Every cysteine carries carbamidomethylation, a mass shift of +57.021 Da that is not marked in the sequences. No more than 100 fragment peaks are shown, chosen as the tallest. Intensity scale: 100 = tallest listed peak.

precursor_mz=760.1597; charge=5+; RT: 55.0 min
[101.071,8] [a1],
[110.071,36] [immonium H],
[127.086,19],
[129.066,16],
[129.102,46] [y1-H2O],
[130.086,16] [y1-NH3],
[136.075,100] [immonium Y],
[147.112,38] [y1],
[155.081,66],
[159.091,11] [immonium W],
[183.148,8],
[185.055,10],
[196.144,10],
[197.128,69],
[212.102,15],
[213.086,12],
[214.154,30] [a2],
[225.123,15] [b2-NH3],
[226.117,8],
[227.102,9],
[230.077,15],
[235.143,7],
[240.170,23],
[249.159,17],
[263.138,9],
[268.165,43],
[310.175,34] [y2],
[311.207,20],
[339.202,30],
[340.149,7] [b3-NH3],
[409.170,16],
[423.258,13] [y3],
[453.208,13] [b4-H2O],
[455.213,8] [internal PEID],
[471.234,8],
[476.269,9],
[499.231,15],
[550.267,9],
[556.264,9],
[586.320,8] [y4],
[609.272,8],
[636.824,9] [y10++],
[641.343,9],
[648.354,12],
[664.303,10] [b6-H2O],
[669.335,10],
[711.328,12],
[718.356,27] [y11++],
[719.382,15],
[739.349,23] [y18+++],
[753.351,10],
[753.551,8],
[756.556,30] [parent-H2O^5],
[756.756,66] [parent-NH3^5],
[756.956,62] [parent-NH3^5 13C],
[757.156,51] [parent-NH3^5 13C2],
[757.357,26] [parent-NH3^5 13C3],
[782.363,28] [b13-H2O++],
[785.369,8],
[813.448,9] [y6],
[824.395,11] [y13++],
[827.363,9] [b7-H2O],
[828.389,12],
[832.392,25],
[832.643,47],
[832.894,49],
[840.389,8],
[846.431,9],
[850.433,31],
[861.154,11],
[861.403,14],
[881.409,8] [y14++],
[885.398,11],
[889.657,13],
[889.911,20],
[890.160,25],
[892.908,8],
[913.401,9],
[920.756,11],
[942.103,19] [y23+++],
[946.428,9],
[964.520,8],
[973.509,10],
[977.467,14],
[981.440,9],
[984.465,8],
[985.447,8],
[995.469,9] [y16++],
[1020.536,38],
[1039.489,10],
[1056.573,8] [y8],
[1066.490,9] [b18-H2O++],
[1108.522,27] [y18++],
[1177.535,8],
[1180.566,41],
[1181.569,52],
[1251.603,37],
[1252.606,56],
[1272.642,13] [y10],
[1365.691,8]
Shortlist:
- QIDNPNYKGEWVHPEIDNPDYSEDKNLYLYK 90%
Monoisotopic mass: 3795.7693 Da; Precursor mass error: -1.9 ppm; Bonds covered: 13 of 30; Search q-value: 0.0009; Measured neutral mass: 3795.762 Da
Looks chimeric with: GPIACGIMATASLEK [z=2] - b2 155.081, b3 268.165, b4 339.202, y4 476.269, b5 499.231, y6 648.354, b7 669.335, y8 850.433, y10 1020.536, y11 1180.566, y12 1251.603

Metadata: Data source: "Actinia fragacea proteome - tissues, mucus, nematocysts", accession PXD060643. Source species: Actinia fragacea. Recorded for this sample: material: nematocysts; extract: SDT buffer protein extract, trypsin digest. The digesting enzyme was trypsin. Instrument = Q Exactive HF.